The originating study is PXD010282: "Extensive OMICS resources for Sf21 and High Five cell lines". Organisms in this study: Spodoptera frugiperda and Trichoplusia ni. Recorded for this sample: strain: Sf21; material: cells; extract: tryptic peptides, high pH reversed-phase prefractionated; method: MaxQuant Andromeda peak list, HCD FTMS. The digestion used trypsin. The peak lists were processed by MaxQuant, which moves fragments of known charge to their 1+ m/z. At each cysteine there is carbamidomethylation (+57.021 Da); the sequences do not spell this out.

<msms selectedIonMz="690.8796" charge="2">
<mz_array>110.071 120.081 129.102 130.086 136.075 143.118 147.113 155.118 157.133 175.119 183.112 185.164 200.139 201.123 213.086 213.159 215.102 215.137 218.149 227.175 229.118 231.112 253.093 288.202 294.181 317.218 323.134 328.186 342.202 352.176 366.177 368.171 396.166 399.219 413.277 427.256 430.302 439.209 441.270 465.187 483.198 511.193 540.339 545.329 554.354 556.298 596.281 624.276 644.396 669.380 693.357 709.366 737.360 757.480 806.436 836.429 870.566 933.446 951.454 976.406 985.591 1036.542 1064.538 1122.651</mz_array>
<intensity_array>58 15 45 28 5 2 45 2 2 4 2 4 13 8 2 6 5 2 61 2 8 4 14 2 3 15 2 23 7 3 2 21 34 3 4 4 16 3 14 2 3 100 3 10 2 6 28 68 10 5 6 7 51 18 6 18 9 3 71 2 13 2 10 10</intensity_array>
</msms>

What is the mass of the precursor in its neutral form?
1379.745 Da, which is the difference m/z − 1.00728 multiplied by 2.

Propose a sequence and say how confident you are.
1) (-17.03)-QFHDILVDLVAK (almost certain, 99%)

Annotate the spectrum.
[(110.071, "immonium H"), (120.081, "immonium F"), (129.102, "y1-H2O"), (130.086, "y1-NH3"), (147.113, "y1"), (185.164, "LV-CO internal"), (200.139, "y2-H2O"), (201.123, "y2-NH3"), (213.159, "LV internal"), (215.102, "VD internal"), (218.149, "y2"), (227.175, "IL internal"), (229.118, "DI internal"), (231.112, "a2"), (253.093, "HD internal"), (317.218, "y3"), (328.186, "LVD internal"), (342.202, "DIL internal"), (366.177, "HDI internal"), (368.171, "a3"), (396.166, "b3"), (413.277, "y4-NH3"), (427.256, "VDLV internal"), (430.302, "y4"), (441.270, "DILV internal"), (483.198, "a4"), (511.193, "b4"), (545.329, "y5"), (596.281, "a5"), (624.276, "b5"), (644.396, "y6"), (709.366, "a6"), (737.360, "b6"), (757.480, "y7"), (836.429, "b7"), (870.566, "y8"), (933.446, "b8-H2O"), (951.454, "b8"), (985.591, "y9"), (1036.542, "a9"), (1064.538, "b9"), (1122.651, "y10")]

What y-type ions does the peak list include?
y1, y2, y3, y4, y5, y6, y7, y8, y9 and y10.

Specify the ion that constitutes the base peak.
For m/z 511.193, the assignment is b4: the first 4 residues (QFHD), charge 1+.